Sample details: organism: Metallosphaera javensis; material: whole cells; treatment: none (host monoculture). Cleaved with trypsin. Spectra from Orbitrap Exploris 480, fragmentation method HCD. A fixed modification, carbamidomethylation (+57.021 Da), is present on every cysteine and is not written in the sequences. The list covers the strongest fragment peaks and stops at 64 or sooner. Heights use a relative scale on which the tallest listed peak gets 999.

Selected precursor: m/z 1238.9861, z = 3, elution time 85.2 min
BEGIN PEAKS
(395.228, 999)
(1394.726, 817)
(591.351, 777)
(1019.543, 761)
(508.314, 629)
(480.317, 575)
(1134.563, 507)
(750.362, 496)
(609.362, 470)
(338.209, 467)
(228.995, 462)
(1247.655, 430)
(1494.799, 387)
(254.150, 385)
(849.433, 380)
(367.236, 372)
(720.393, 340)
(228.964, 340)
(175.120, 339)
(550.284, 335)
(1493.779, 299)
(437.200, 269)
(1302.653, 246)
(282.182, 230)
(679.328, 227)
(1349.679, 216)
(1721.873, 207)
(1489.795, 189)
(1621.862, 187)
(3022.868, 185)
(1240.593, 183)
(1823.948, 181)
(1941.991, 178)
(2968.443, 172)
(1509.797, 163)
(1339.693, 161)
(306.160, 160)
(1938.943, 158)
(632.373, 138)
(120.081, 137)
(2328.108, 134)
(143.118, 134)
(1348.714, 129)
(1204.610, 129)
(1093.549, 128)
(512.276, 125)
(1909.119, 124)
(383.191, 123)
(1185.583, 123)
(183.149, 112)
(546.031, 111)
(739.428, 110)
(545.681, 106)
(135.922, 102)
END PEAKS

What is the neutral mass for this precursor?
3713.936 Da, the result of (m/z minus 1.00728) times 3.

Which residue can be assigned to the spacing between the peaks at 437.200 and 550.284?
The distance between the peaks is 113.084, which fits the residue mass of leucine or isoleucine (L/I), 113.084.

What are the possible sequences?
1. [-17.0265]-QILGITEPLAPLGTLFEDTTQVFLDGIVAELMMR, probability 0.99

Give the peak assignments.
mz,ion
395.228,b4
1394.726,y12
591.351,b6-H2O
1019.543,y9
508.314,b5
480.317,a5
1134.563,y10
750.362,y6
609.362,b6
338.209,b3
1247.655,y11
849.433,y7
367.236,a4
720.393,b7-H2O
175.120,y1
550.284,y4
1493.779,y13
437.200,y3
282.182,PLA internal
679.328,y5
1621.862,y14
1823.948,y16
1339.693,y24-H2O²⁺
306.160,y2
1938.943,y17
120.081,imm(F)
1348.714,y24²⁺

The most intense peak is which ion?
m/z 395.228 is b4: the first 4 residues (QILG), charge 1+.